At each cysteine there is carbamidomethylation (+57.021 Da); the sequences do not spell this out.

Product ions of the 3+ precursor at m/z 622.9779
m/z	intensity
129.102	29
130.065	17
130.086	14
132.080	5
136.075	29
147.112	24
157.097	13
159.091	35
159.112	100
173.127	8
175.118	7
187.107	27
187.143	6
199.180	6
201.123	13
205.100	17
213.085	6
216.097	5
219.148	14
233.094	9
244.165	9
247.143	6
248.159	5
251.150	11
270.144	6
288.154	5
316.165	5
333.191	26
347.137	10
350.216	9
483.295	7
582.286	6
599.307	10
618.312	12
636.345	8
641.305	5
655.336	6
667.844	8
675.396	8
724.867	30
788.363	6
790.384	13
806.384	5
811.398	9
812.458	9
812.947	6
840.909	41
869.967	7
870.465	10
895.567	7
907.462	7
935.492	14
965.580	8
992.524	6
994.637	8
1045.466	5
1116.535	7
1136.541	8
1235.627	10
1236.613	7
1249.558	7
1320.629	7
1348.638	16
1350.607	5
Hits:
  SVTMNVVNDRDGFVWK 99%
PTMs: none; Formula: C82H127N23O25S; Calculated monoisotopic mass: 1865.9094 Da; Error: +1.3 ppm; Explained intensity: 61%; Cleavages seen: 11 of 15; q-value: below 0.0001
Fragment ions: 129.102 -> y1-H2O | 130.086 -> y1-NH3 | 147.112 -> y1 | 159.091 -> imm W | 159.112 -> a2 | 173.127 -> int. VT-CO | 187.107 -> b2 | 201.123 -> int. VT | 205.100 -> int. TM-CO | 219.148 -> int. FV-CO | 233.094 -> int. TM | 247.143 -> int. FV | 270.144 -> b3-H2O | 288.154 -> b3 | 316.165 -> y2-NH3 | 333.191 -> y2 | 347.137 -> int. TMN | 618.312 -> y10 2+ | 636.345 -> y5 | 667.844 -> y11 2+ | 724.867 -> y12 2+ | 790.384 -> y13 2+ | 840.909 -> y14 2+ | 907.462 -> y7 | 1116.535 -> b10 | 1136.541 -> y9 | 1235.627 -> y10

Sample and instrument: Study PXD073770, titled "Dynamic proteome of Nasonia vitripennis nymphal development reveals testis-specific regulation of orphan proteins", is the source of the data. Sample organism: Nasonia vitripennis. Proteolysis: trypsin. The instrument was Q Exactive HF.